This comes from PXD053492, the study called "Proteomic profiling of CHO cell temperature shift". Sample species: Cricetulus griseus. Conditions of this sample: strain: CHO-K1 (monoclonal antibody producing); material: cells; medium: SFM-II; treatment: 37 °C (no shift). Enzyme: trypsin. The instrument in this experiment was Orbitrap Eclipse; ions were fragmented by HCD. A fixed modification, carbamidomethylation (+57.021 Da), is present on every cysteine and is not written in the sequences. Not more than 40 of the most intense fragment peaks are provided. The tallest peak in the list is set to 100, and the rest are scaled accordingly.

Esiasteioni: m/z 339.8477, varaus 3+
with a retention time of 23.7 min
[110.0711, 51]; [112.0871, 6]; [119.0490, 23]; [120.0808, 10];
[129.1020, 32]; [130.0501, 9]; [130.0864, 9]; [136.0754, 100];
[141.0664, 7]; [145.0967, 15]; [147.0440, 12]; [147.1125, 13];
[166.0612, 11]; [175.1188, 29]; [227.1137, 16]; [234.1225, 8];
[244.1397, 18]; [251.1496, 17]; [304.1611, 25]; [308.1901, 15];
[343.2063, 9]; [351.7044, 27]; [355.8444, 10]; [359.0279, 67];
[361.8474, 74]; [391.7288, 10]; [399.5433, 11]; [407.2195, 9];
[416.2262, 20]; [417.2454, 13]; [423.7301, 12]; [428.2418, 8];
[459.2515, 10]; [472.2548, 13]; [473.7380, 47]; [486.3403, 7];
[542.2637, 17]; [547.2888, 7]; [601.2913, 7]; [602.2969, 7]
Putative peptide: SRVEELER 0.99
Mods: none; Elemental formula: C41H72N14O16; Calculated mass: 1016.5251 Da; Precursor mass error: -3.7 ppm; Neutral mass: 1016.521 Da; Residues whose order the peaks leave open: S1-R2
Identified fragments: 175.1188: y1+; 304.1611: y2+; 417.2454: y3+; 244.1397: b2+; 343.2063: b3+; 472.2548: b4+; 601.2913: b5+; 227.1137: b2-NH3+; 112.0871: R-NH3 immonium